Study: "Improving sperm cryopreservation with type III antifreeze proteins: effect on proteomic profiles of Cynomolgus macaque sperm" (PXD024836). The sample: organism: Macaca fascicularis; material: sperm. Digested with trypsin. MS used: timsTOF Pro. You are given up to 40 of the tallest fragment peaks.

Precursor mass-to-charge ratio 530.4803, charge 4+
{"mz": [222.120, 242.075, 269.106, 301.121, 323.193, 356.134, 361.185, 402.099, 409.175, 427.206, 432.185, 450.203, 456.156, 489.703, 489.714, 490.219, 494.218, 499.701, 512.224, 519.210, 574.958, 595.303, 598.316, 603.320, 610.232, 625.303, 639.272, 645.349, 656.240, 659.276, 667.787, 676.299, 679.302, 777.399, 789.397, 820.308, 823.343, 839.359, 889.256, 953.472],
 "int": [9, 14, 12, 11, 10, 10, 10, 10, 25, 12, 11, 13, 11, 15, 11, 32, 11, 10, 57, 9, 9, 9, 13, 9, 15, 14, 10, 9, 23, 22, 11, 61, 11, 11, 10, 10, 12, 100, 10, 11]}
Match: MHSVGIC(+57.02)GSDVHYWEEGR
Conf.: firm, 99%
Also possible: none in contention
PTMs: carbamidomethylation on C7; Formula: C90H131N27O29S2; Calculated monoisotopic mass: 2117.9047 Da; Precursor error: -6.0 ppm; Bond coverage: 10 of 17; Precursor neutral mass: 2117.892 Da
Peaks accounted for: [(269.106, "b2"), (356.134, "b3"), (361.185, "y3"), (490.219, "y4"), (494.218, "b5-H2O"), (512.224, "b5"), (625.303, "b6"), (639.272, "y10++"), (659.276, "y5-NH3"), (667.787, "y11++"), (676.299, "y5"), (839.359, "y6")]